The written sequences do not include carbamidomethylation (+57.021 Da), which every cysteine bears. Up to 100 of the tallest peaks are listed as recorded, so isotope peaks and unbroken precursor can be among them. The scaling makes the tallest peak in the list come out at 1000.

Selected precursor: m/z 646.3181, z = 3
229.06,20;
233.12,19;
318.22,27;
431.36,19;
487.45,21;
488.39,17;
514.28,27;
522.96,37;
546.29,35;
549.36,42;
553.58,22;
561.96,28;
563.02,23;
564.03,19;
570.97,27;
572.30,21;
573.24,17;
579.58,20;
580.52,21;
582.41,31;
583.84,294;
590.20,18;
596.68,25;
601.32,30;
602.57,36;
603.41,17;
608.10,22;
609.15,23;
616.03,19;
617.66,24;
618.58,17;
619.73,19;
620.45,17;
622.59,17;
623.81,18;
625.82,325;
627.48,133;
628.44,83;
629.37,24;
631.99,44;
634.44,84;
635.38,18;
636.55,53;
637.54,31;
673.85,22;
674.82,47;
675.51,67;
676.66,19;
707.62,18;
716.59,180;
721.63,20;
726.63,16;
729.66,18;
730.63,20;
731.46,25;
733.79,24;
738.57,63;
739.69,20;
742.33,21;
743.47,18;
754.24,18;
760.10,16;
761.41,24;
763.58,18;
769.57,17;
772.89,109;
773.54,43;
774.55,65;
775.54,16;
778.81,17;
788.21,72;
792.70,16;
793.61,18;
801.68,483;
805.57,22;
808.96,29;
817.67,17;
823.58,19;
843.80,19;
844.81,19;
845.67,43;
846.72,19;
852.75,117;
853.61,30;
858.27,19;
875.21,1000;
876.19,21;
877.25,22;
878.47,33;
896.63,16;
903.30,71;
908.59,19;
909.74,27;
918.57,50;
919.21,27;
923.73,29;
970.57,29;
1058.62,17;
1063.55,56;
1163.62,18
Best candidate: TSFGLEEEAKAVEDAVNK (confidence 0.99)
PTMs: none
Calculated mass: 1935.9426 Da
Precursor mass error: -5.2 ppm
Intensity explained: 48%
Bonds covered: 11 of 17
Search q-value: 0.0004
Taxon: Bacillus subtilis
Order taken from the database: D14-K18
Peak annotations: 487.45 y9 2+, 522.96 y10 2+, 546.29 y5, 582.41 b11 2+, 583.84 y16 3+, 631.99 b12 2+, 675.51 y6, 676.66 y6 isotope, 716.59 y13 2+, 772.89 y14 2+, 774.55 y7, 775.54 y7 isotope, 801.68 y15 2+, 845.67 y8, 846.72 y8 isotope, 875.21 y16 2+, 918.57 y17 2+

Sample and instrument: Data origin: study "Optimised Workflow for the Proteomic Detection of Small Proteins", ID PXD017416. Sample organism: Bacillus subtilis subsp. subtilis str. 168. Sample conditions: strain: 168 trp+; material: cells (intracellular proteins); extract: Arg-C digest; method: LTQ Orbitrap Elite, CID. Peptide fragmentation: CID. Fragment m/z values are accurate only to about 0.5.